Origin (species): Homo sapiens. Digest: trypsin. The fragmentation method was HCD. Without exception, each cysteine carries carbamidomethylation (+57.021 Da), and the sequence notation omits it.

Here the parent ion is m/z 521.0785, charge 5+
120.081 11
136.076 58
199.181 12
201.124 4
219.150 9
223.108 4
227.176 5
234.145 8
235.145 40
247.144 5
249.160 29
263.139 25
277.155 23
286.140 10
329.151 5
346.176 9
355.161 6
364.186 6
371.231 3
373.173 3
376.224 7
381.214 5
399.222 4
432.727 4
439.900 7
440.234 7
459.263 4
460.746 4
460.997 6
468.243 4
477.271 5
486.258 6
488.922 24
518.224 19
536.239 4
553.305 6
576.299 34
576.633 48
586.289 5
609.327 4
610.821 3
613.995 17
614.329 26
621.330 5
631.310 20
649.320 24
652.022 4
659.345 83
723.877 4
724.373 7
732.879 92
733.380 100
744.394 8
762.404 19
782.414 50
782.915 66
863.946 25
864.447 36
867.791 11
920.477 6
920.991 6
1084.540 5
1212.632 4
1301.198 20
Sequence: LGDLSYLIYVFPDRPKDEVFSK - very high, 99%
PTMs: none | Formula: C123H185N27O35 | Calculated mass: 2600.3526 Da | Precursor mass error: +1.3 ppm | From protein: Signal transducer and activator of transcription 5A (STAT5A, P42229) | Position in protein: 660-681 | Organism: Homo sapiens | Observed mass: 2600.356 Da | Residues whose order the peaks leave open: L1-D3, R14-D17, E18-V19, S21-K22
Fragment assignments:
733.380	y12++ M+1
732.879	y12++
659.345	y11++
782.915	y13++ M+1
136.076	imm Y
782.414	y13++
576.633	y14+++ M+1
235.145	internal-YV-CO
864.447	y14++ M+1
576.299	y14+++
249.160	internal-YL-CO
614.329	y15+++ M+1
263.139	internal-YV
863.946	y14++
649.320	b6
488.922	y12+++
277.155	internal-YL
631.310	b6-H2O
762.404	b7
613.995	y15+++
199.181	internal-LI-CO
120.081	imm F
867.791	parent+++
286.140	b3
219.150	internal-VF-CO
744.394	b7-H2O
234.145	y2
440.234	y11+++ M+1
439.900	y11+++
376.224	internal-IYV
724.373	y12-NH3++
355.161	internal-KDE-H2O
364.186	y3-NH3
486.258	b5
553.305	y9++
381.214	y3
247.144	internal-VF
227.176	internal-LI
621.330	a6
477.271	internal-LSYL
468.243	b5-H2O
609.327	y5
399.222	b4
723.877	y12-H2O++
201.124	internal-LS
610.821	y10++
373.173	internal-KDE
371.231	a4